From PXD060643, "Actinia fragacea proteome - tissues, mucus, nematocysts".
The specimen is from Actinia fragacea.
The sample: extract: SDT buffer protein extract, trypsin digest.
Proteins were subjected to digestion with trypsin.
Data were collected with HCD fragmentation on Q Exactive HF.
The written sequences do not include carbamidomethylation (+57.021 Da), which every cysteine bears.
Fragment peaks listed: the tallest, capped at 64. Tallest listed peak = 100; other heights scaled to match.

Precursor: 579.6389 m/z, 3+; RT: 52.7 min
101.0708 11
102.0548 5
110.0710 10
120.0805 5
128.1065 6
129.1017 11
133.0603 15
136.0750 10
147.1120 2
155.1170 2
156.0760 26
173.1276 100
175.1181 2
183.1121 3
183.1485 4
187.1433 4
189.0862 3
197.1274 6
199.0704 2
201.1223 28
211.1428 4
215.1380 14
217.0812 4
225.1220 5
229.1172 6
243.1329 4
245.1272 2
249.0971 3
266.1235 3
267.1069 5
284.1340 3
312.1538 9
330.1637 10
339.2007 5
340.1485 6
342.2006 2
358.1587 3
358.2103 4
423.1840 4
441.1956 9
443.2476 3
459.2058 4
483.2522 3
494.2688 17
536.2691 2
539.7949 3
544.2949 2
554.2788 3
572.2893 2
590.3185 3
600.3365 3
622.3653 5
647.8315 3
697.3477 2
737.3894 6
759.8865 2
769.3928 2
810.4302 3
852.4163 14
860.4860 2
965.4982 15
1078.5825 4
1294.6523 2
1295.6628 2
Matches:
1. TVELDTLLDDKPIQH (high, 99%)
Precursor mass error: -2.5 ppm | Explained intensity: 79% | Bond coverage: 12 of 14 | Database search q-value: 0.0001 | Measured neutral mass: 1735.895 Da | Specificity: one end was not made by the enzyme
Assignments: imm(Q) = 101.0708 | imm(E) = 102.0548 | imm(H) = 110.0710 | y1 = 156.0760 | a2 = 173.1276 | b2-H2O = 183.1121 | int(PI-CO) = 183.1485 | int(TL-CO) = 187.1433 | int(DT-CO) = 189.0862 | int(TL-H2O) = 197.1274 | int(DT-H2O) = 199.0704 | b2 = 201.1223 | int(PI) = 211.1428 | int(TL) = 215.1380 | int(DT) = 217.0812 | int(EL-H2O) = 225.1220 | int(VE) = 229.1172 | int(EL) = 243.1329 | y2-H2O = 266.1235 | y2-NH3 = 267.1069 | y2 = 284.1340 | b3-H2O = 312.1538 | b3 = 330.1637 | int(PIQ) = 339.2007 | int(ELD-H2O) = 340.1485 | int(VEL) = 342.2006 | int(ELD) = 358.1587 | b4 = 443.2476 | int(ELDT) = 459.2058 | y8^2 = 483.2522 | y4 = 494.2688 | y9^2 = 539.7949 | y10^2 = 590.3185 | y5 = 622.3653 | y11^2 = 647.8315 | y6 = 737.3894 | y13-H2O^2 = 759.8865 | y7 = 852.4163 | y8 = 965.4982 | y9 = 1078.5825 | y11 = 1294.6523 | y11 iso1 = 1295.6628